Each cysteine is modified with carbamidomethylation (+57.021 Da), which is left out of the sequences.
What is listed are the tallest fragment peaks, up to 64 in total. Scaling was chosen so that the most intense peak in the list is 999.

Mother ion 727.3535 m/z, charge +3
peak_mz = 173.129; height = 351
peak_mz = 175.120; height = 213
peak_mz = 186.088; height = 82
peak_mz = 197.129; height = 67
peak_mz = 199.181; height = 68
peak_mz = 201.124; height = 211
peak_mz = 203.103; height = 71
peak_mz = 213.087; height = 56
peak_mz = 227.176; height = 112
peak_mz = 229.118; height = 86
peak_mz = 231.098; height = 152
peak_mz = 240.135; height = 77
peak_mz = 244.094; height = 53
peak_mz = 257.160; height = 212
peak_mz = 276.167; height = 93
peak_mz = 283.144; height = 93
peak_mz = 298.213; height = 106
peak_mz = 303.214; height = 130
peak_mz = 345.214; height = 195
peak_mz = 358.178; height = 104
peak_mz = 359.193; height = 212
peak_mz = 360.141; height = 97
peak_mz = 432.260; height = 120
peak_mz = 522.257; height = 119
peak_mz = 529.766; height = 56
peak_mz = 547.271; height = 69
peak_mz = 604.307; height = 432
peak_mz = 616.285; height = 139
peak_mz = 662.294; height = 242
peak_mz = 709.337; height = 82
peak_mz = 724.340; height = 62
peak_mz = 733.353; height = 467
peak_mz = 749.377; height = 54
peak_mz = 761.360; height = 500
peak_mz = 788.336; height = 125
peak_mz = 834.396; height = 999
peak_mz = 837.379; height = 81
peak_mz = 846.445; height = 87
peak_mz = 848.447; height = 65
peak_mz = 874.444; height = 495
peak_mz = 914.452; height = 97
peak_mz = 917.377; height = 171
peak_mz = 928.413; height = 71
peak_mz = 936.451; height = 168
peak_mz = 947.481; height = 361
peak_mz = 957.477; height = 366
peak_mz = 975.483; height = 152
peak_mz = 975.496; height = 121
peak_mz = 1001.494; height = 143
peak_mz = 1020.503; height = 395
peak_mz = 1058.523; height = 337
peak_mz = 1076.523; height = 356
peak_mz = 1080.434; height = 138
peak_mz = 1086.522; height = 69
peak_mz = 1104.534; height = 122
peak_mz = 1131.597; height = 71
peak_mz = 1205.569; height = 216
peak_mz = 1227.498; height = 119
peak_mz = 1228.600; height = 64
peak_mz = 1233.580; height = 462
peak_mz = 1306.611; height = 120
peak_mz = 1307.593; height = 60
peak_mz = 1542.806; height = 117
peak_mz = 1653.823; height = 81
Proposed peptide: RFENS[Formyl]VITEEITEGDEKR [85%]
Modifications: formylation on S5; Formula: C91H146N26O36; Calculated mass: 2179.0393 Da; Bond coverage: 12 of 17; Protein's organism: Sordaria macrospora
Ions assigned:
* 175.120 = y1
* 203.103 = internal TE-CO
* 213.087 = internal TE-H2O
* 231.098 = internal TE
* 244.094 = internal EN
* 303.214 = y2
* 358.178 = y6-H2O^2+
* 360.141 = internal TEE
* 432.260 = y3
* 529.766 = y9-H2O^2+
* 604.307 = y5
* 662.294 = b5
* 733.353 = y6
* 761.360 = b6
* 834.396 = y7
* 846.445 = a7
* 874.444 = b7
* 947.481 = y8
* 957.477 = b8-H2O
* 975.496 = b8
* 1058.523 = y9-H2O
* 1076.523 = y9
* 1086.522 = b9-H2O
* 1104.534 = b9
* 1205.569 = y10
* 1233.580 = b10
* 1306.611 = y11

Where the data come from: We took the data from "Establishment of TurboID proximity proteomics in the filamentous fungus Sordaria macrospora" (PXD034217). The sample originates from Sordaria macrospora. Conditions of this sample: material: mycelium; medium: Sordaria Westergaard's medium with 50 nM biotin and 40 mg/L arginine; time: 4 days growth; treatment: biotin boost 10 µM, 30 min; extract: biotin affinity purification (Strep-Tactin). Protease for the digest: trypsin. Acquisition was done on Q Exactive HF. Note that fragments of known charge are reported as if singly charged.